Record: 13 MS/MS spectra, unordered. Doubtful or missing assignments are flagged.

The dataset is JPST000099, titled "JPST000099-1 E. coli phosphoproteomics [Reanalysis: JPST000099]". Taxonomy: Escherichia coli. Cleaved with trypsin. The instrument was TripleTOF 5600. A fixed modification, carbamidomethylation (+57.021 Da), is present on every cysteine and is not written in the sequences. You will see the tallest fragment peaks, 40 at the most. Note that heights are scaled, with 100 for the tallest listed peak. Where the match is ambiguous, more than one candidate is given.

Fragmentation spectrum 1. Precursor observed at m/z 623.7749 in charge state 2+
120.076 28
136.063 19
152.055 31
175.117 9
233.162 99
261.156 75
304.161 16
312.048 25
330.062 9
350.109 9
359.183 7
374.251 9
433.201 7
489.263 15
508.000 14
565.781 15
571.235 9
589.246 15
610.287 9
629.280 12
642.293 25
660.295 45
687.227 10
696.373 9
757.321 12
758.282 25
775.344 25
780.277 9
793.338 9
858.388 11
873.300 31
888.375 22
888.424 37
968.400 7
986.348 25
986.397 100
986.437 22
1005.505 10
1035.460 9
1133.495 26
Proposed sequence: IFLDAS[+79.9663]SEER
Confidence: medium
Alternative assignments: IFLDASS[+79.9663]EER [very low]
The peaks do not settle the modification site.
Peaks accounted for for the first candidate:
120.076 28 ?
136.063 19 ?
152.055 31 ?
175.117 9 y1
233.162 99 a2
261.156 75 b2
304.161 16 y2
312.048 25 ?
330.062 9 ?
350.109 9 ?
359.183 7 ?
374.251 9 b3
433.201 7 y3
489.263 15 b4
508.000 14 ?
565.781 15 ?
571.235 9 ?
589.246 15 y5-H3PO4
610.287 9 ?
629.280 12 ?
642.293 25 ?
660.295 45 y6-H3PO4
687.227 10 y5
696.373 9 ?
757.321 12 ?
758.282 25 y6
775.344 25 ?
780.277 9 ?
793.338 9 ?
858.388 11 ?
873.300 31 y7
888.375 22 ?
888.424 37 ?
968.400 7 ?
986.348 25 ?
986.397 100 y8
986.437 22 ?
1005.505 10 ?
1035.460 9 y9-H3PO4
1133.495 26 ?

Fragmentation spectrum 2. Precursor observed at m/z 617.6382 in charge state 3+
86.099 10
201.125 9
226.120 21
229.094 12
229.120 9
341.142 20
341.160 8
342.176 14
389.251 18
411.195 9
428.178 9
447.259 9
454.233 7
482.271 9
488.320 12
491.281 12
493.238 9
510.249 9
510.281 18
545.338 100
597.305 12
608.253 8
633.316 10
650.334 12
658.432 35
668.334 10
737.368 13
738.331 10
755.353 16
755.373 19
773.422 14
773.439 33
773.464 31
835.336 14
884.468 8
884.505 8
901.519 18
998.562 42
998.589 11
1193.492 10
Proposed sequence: NNLS[+79.9663]VSASPQDIGVLTR
Confidence: low
Alternative assignments: NNLSVS[+79.9663]ASPQDIGVLTR [low]; NNLSVSAS[+79.9663]PQDIGVLTR [very low]
The peaks do not settle the modification site.
Peaks accounted for for the first candidate:
86.099 10 imm. L/I
201.125 9 internal-DI-CO
226.120 21 internal-PQ
229.094 12 b2
229.120 9 internal-DI
341.142 20 ?
341.160 8 ?
342.176 14 b3
389.251 18 y3
411.195 9 b4-H3PO4
428.178 9 internal-SPQD
447.259 9 ?
454.233 7 internal-PQDI
482.271 9 ?
488.320 12 y4
491.281 12 y9-NH3^2+
493.238 9 ?
510.249 9 ?
510.281 18 ?
545.338 100 y5
597.305 12 b6-H3PO4
608.253 8 b5
633.316 10 ?
650.334 12 ?
658.432 35 y6
668.334 10 b7-H3PO4
737.368 13 ?
738.331 10 ?
755.353 16 ?
755.373 19 y14^2+
773.422 14 ?
773.439 33 y7
773.464 31 ?
835.336 14 b8-H2O
884.468 8 y8-NH3
884.505 8 ?
901.519 18 y8
998.562 42 y9
998.589 11 ?
1193.492 10 b11

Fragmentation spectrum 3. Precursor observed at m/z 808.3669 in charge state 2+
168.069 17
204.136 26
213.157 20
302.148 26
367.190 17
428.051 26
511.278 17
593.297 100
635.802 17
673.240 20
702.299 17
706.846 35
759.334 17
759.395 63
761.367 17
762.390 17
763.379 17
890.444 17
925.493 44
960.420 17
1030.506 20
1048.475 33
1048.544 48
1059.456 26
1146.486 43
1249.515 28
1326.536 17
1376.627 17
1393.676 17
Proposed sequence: VLEQSAES[+79.9663]VPEYGK
Confidence: fairly high
Alternative assignments: none
Elemental formula: C67H107N16O28P
Cleavages seen: 6 of 13
Residues the ladder does not order: V1-L2, E3-Q4, A6-V9, P10-E11, G13-K14
Peaks accounted for:
168.069 17 ?
204.136 26 y2
213.157 20 b2
302.148 26 ?
367.190 17 y3
428.051 26 ?
511.278 17 ?
593.297 100 y5
635.802 17 ?
673.240 20 ?
702.299 17 y12^2+
706.846 35 ?
759.334 17 ?
759.395 63 precursor-H3PO4^2+
761.367 17 ?
762.390 17 ?
763.379 17 ?
890.444 17 y8-H3PO4
925.493 44 ?
960.420 17 ?
1030.506 20 ?
1048.475 33 y10-H3PO4
1048.544 48 ?
1059.456 26 y9
1146.486 43 y10
1249.515 28 b11
1326.536 17 ?
1376.627 17 ?
1393.676 17 ?

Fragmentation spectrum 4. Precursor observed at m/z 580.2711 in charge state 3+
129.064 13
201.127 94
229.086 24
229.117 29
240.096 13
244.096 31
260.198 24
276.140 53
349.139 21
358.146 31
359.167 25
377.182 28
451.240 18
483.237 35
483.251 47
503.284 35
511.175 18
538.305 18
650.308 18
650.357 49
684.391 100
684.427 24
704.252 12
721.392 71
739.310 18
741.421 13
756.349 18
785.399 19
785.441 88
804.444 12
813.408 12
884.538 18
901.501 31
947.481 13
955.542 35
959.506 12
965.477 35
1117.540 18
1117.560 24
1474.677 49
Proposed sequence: DLNNESTPM[+15.9949]AFENIK
Confidence: fairly high
Alternative assignments: none
Elemental formula: C73H115N19O28S
Cleavages seen: 6 of 14
Residues the ladder does not order: D1-L2, N3-T7, P8-M9, E12-N13, I14-K15
Peaks accounted for:
129.064 13 ?
201.127 94 a2
229.086 24 ?
229.117 29 b2
240.096 13 ?
244.096 31 ?
260.198 24 y2
276.140 53 ?
349.139 21 ?
358.146 31 ?
359.167 25 ?
377.182 28 ?
451.240 18 ?
483.237 35 y8^2+
483.251 47 ?
503.284 35 y4
511.175 18 ?
538.305 18 ?
650.308 18 ?
650.357 49 y5
684.391 100 ?
684.427 24 ?
704.252 12 ?
721.392 71 y6
739.310 18 ?
741.421 13 ?
756.349 18 ?
785.399 19 ?
785.441 88 ?
804.444 12 ?
813.408 12 ?
884.538 18 ?
901.501 31 ?
947.481 13 y8-H2O
955.542 35 ?
959.506 12 ?
965.477 35 y8
1117.540 18 ?
1117.560 24 ?
1474.677 49 ?

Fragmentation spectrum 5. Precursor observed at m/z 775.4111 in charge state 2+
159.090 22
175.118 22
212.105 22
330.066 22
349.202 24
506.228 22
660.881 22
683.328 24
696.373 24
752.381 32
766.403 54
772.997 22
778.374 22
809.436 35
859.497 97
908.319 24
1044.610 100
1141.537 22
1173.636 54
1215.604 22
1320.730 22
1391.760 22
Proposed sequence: GTAFEGKSLEEIIR
Confidence: high
Alternative assignments: none
Elemental formula: C68H112N18O23
Cleavages seen: 7 of 13
Residues the ladder does not order: G1-T2, G6-K7, L9-I13
Peaks accounted for:
159.090 22 ?
175.118 22 y1
212.105 22 b3-H2O
330.066 22 ?
349.202 24 ?
506.228 22 b5
660.881 22 ?
683.328 24 ?
696.373 24 y12^2+
752.381 32 ?
766.403 54 precursor-H2O^2+
772.997 22 ?
778.374 22 b8
809.436 35 ?
859.497 97 y7
908.319 24 ?
1044.610 100 y9
1141.537 22 ?
1173.636 54 y10
1215.604 22 ?
1320.730 22 y11
1391.760 22 y12

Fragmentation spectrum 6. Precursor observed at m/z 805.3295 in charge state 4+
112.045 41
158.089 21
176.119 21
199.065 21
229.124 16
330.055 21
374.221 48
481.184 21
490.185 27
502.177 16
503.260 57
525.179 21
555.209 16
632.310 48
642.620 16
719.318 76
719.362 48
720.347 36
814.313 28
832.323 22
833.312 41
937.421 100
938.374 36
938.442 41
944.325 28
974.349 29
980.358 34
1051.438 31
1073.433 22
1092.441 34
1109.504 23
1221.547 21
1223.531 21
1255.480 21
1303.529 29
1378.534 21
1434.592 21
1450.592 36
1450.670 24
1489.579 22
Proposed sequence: NASNDGSEGM[+15.9949]LGAGTGM[+15.9949]DANGGNGNMSSEEQAR
Confidence: medium
Alternative assignments: NASNDGSEGM[+15.9949]LGAGTGMDANGGNGNM[+15.9949]SSEEQAR [very low]; NASNDGSEGMLGAGTGM[+15.9949]DANGGNGNM[+15.9949]SSEEQAR [very low]
The peaks do not settle the modification site.
Peaks accounted for for the first candidate:
112.045 41 ?
158.089 21 a2
176.119 21 ?
199.065 21 ?
229.124 16 ?
330.055 21 ?
374.221 48 y3
481.184 21 ?
490.185 27 ?
502.177 16 ?
503.260 57 y4
525.179 21 ?
555.209 16 ?
632.310 48 y5
642.620 16 ?
719.318 76 y6
719.362 48 ?
720.347 36 ?
814.313 28 b9-H2O
832.323 22 b9
833.312 41 ?
937.421 100 y8
938.374 36 ?
938.442 41 ?
944.325 28 ?
974.349 29 ?
980.358 34 ?
1051.438 31 y9
1073.433 22 precursor^3+
1092.441 34 b11
1109.504 23 ?
1221.547 21 ?
1223.531 21 ?
1255.480 21 ?
1303.529 29 ?
1378.534 21 b15
1434.592 21 ?
1450.592 36 y14
1450.670 24 ?
1489.579 22 ?

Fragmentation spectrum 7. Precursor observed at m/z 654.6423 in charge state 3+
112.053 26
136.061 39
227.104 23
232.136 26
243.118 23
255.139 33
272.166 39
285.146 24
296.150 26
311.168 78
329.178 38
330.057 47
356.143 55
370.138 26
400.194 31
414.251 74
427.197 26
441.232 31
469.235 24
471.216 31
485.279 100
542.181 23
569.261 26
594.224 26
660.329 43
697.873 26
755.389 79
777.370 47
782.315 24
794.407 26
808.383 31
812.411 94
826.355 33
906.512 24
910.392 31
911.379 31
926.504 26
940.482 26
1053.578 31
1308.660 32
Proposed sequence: ADGINPEELLGNS[+79.9663]SAAAPR
Confidence: low
Alternative assignments: ADGINPEELLGNSS[+79.9663]AAAPR [very low]
The peaks do not settle the modification site.
Peaks accounted for for the first candidate:
112.053 26 ?
136.061 39 ?
227.104 23 ?
232.136 26 ?
243.118 23 ?
255.139 33 ?
272.166 39 ?
285.146 24 ?
296.150 26 ?
311.168 78 internal-AAAP
329.178 38 ?
330.057 47 ?
356.143 55 internal-PEE
370.138 26 ?
400.194 31 ?
414.251 74 y4
427.197 26 ?
441.232 31 ?
469.235 24 ?
471.216 31 b5
485.279 100 y5
542.181 23 ?
569.261 26 ?
594.224 26 ?
660.329 43 ?
697.873 26 ?
755.389 79 y8-H3PO4
777.370 47 ?
782.315 24 ?
794.407 26 ?
808.383 31 ?
812.411 94 y9-H3PO4
826.355 33 b8
906.512 24 ?
910.392 31 y9
911.379 31 ?
926.504 26 ?
940.482 26 ?
1053.578 31 ?
1308.660 32 ?

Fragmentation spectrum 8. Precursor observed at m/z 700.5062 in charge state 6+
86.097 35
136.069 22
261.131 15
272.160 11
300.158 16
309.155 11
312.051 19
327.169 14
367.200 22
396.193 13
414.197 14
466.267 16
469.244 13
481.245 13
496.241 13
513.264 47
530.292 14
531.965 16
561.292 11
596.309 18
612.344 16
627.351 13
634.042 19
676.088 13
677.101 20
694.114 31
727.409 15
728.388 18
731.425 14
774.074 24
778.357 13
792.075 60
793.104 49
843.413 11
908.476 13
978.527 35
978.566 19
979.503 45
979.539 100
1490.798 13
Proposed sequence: RMIEACDENTIGVVPTFGVTYTGNYEFPQPLHDALDK
Confidence: low
Alternative assignments: none
Peaks accounted for:
86.097 35 imm. L/I
136.069 22 ?
261.131 15 ?
272.160 11 ?
300.158 16 ?
309.155 11 ?
312.051 19 ?
327.169 14 ?
367.200 22 ?
396.193 13 ?
414.197 14 ?
466.267 16 ?
469.244 13 ?
481.245 13 ?
496.241 13 ?
513.264 47 ?
530.292 14 ?
531.965 16 ?
561.292 11 y5
596.309 18 ?
612.344 16 ?
627.351 13 ?
634.042 19 ?
676.088 13 ?
677.101 20 ?
694.114 31 ?
727.409 15 ?
728.388 18 ?
731.425 14 ?
774.074 24 ?
778.357 13 ?
792.075 60 ?
793.104 49 ?
843.413 11 b15^2+
908.476 13 y8
978.527 35 ?
978.566 19 ?
979.503 45 ?
979.539 100 ?
1490.798 13 ?

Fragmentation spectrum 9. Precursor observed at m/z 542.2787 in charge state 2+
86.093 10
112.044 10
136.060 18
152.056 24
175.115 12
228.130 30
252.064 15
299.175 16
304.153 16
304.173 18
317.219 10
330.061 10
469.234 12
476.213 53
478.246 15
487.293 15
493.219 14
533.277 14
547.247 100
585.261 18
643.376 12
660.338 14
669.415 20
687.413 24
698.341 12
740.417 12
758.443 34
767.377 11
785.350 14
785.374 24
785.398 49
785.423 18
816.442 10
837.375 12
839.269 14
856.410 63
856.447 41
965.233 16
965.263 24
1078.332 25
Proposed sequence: GAVASLTS[+79.9663]VAK
Confidence: low
Alternative assignments: GAVASLT[+79.9663]SVAK [low]
The peaks do not settle the modification site.
Peaks accounted for for the first candidate:
86.093 10 imm. L/I
112.044 10 ?
136.060 18 ?
152.056 24 ?
175.115 12 ?
228.130 30 b3
252.064 15 ?
299.175 16 b4
304.153 16 ?
304.173 18 ?
317.219 10 y3
330.061 10 ?
469.234 12 y9-H2O^2+
476.213 53 ?
478.246 15 y9^2+
487.293 15 y5-H3PO4
493.219 14 ?
533.277 14 precursor-H2O^2+
547.247 100 ?
585.261 18 y5
643.376 12 ?
660.338 14 ?
669.415 20 ?
687.413 24 y7-H3PO4
698.341 12 y6
740.417 12 ?
758.443 34 y8-H3PO4
767.377 11 y7-H2O
785.350 14 ?
785.374 24 y7
785.398 49 ?
785.423 18 ?
816.442 10 ?
837.375 12 ?
839.269 14 ?
856.410 63 y8
856.447 41 ?
965.233 16 ?
965.263 24 ?
1078.332 25 ?

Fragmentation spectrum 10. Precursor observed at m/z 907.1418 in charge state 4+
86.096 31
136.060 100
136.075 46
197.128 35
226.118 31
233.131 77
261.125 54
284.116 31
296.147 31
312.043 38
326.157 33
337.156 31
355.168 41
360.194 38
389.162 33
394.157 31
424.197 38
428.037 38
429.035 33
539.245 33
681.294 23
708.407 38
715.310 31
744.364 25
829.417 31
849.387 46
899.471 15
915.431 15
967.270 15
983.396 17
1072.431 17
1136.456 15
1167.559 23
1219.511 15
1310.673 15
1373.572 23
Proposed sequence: M[+15.9949]IYPDEAM[+15.9949]LYAPVEWHDCSEGFEDIRYEK
Confidence: low
Alternative assignments: none
Peaks accounted for:
86.096 31 imm. L/I
136.060 100 ?
136.075 46 imm. Y
197.128 35 b2-CH4SO
226.118 31 ?
233.131 77 a2
261.125 54 b2
284.116 31 ?
296.147 31 ?
312.043 38 ?
326.157 33 ?
337.156 31 ?
355.168 41 ?
360.194 38 b3-CH4SO
389.162 33 ?
394.157 31 ?
424.197 38 b3
428.037 38 ?
429.035 33 ?
539.245 33 ?
681.294 23 ?
708.407 38 y5
715.310 31 ?
744.364 25 ?
829.417 31 ?
849.387 46 ?
899.471 15 ?
915.431 15 ?
967.270 15 ?
983.396 17 b8
1072.431 17 ?
1136.456 15 ?
1167.559 23 ?
1219.511 15 ?
1310.673 15 ?
1373.572 23 ?

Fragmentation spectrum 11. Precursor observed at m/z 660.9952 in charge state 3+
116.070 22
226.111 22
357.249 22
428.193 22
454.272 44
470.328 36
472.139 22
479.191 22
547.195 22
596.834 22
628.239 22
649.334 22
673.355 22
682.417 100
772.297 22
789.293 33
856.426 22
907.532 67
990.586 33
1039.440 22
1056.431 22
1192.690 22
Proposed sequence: NGDM[+15.9949]LNQPSTPQPDIPLK
Confidence: fairly high
Alternative assignments: none
Elemental formula: C84H137N23O30S
Cleavages seen: 5 of 17
Residues the ladder does not order: N1-Q7, P8-T10, P11-Q12, P13-D14, P16-K18
Peaks accounted for:
116.070 22 ?
226.111 22 ?
357.249 22 y3
428.193 22 ?
454.272 44 y8^2+
470.328 36 y4
472.139 22 ?
479.191 22 ?
547.195 22 ?
596.834 22 y11^2+
628.239 22 ?
649.334 22 ?
673.355 22 ?
682.417 100 y6
772.297 22 b7-NH3
789.293 33 ?
856.426 22 ?
907.532 67 y8
990.586 33 ?
1039.440 22 ?
1056.431 22 b10-H2O
1192.690 22 ?

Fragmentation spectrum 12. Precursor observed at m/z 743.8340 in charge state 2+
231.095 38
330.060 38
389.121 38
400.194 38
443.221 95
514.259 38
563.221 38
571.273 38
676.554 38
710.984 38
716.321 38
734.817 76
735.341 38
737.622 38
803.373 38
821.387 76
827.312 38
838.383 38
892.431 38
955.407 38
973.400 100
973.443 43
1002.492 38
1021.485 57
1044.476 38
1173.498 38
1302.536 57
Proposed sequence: ALEEANM[+15.9949]KLES[+79.9663]R
Confidence: fairly high
Alternative assignments: none
Elemental formula: C57H100N17O25PS
Cleavages seen: 4 of 11
Residues the ladder does not order: A1-L2, N6-R12
Peaks accounted for:
231.095 38 ?
330.060 38 ?
389.121 38 ?
400.194 38 ?
443.221 95 b4
514.259 38 b5
563.221 38 ?
571.273 38 ?
676.554 38 ?
710.984 38 ?
716.321 38 ?
734.817 76 precursor-H2O^2+
735.341 38 ?
737.622 38 ?
803.373 38 ?
821.387 76 ?
827.312 38 ?
838.383 38 ?
892.431 38 ?
955.407 38 y7-H2O
973.400 100 y7
973.443 43 ?
1002.492 38 ?
1021.485 57 ?
1044.476 38 ?
1173.498 38 y9
1302.536 57 y10

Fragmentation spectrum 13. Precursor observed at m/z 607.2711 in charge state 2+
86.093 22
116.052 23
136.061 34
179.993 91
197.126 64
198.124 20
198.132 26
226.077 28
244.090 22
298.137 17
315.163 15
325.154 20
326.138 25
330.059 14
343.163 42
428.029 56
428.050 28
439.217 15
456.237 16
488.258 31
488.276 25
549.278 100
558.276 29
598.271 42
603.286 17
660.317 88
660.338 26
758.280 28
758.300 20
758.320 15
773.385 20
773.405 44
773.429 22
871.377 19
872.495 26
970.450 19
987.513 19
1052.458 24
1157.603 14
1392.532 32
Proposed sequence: QDVLGDLMS[+79.9663]R
Confidence: high
Alternative assignments: none
Elemental formula: C46H81N14O20PS
Cleavages seen: 3 of 9
Residues the ladder does not order: Q1-D2, G5-R10
Peaks accounted for:
86.093 22 ?
116.052 23 ?
136.061 34 ?
179.993 91 ?
197.126 64 ?
198.124 20 ?
198.132 26 ?
226.077 28 ?
244.090 22 b2
298.137 17 ?
315.163 15 a3
325.154 20 b3-H2O
326.138 25 b3-NH3
330.059 14 ?
343.163 42 b3
428.029 56 ?
428.050 28 ?
439.217 15 b4-NH3
456.237 16 b4
488.258 31 y4-H3PO4
488.276 25 ?
549.278 100 ?
558.276 29 precursor-H3PO4^2+
598.271 42 precursor-H2O^2+
603.286 17 y5-H3PO4
660.317 88 y6-H3PO4
660.338 26 ?
758.280 28 ?
758.300 20 y6
758.320 15 ?
773.385 20 ?
773.405 44 y7-H3PO4
773.429 22 ?
871.377 19 y7
872.495 26 ?
970.450 19 y8
987.513 19 ?
1052.458 24 ?
1157.603 14 ?
1392.532 32 ?